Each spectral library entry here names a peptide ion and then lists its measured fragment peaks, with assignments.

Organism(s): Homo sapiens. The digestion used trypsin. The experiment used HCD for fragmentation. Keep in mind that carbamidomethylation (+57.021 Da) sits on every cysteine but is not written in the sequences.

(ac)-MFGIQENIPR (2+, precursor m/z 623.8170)
103.979 3
104.053 4 immonium M
120.081 68 immonium F
120.180 3
123.989 4
143.118 4
144.258 3
146.064 7 a1
160.043 4
161.241 3
164.058 3
174.058 7 b1
175.119 11 y1
176.020 4
177.727 4
178.054 68
194.032 3
201.087 3
203.943 5
203.954 12
205.047 4
205.097 15 int. FG
210.026 100
225.043 4
239.095 3
242.149 4 int. IQ
255.145 6 y2-NH3
258.109 5 int. QE
272.172 56 y2
278.034 6
290.187 4
302.208 11
318.182 4 int. FGI
321.127 27 b2
326.055 6
355.124 4
369.698 7 y6-H2O++
372.149 4 int. QEN
378.149 46 b3
423.446 7
423.473 4
491.233 5 b4
499.301 13 y4
537.295 6 y9++
543.183 3
628.342 28 y5
728.295 4
739.377 9 y6-NH3
756.402 69 y6
760.400 4
869.483 12 y7
926.506 39 y8
1073.574 13 y9
Estimated probability: 99%

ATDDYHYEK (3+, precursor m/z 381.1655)
100.076 34
110.061 16
110.072 58 immonium H
120.081 9
127.087 10
129.066 10
129.103 51 y1-H2O
130.087 42 y1-NH3
136.076 57 immonium Y
145.097 43 a2
147.113 49 y1
157.134 17
159.113 10
171.077 23
171.113 10
173.093 18 b2
175.119 17
185.056 12
187.144 8
189.087 15 int. TD-CO
193.098 10
199.072 12 int. TD-H2O
203.066 9 int. DD-CO
204.331 13
217.082 16 int. TD
230.114 7
231.061 9 int. DD
251.018 7
251.043 100
251.102 8
258.145 14 y2-H2O
269.027 10
273.134 10 int. YH-CO
276.155 12 y2
286.014 8
288.643 10 y4++
301.130 28 int. YH
330.168 44
332.109 11 int. TDD
332.669 11
362.947 12
363.068 17
370.174 30 y5++
416.156 13 int. DYH
427.687 23 y6++
439.220 38 y3
464.192 7 int. YHY
485.202 34 y7++
503.190 7
514.781 22
527.273 10
527.328 7
531.183 17 int. DDYH
535.725 17 y8++
540.260 10
562.277 34
576.279 35 y4
614.222 7
659.329 7
739.346 23 y5
795.297 7
823.288 10
854.366 30 y6
969.392 11 y7
Estimated probability: 99%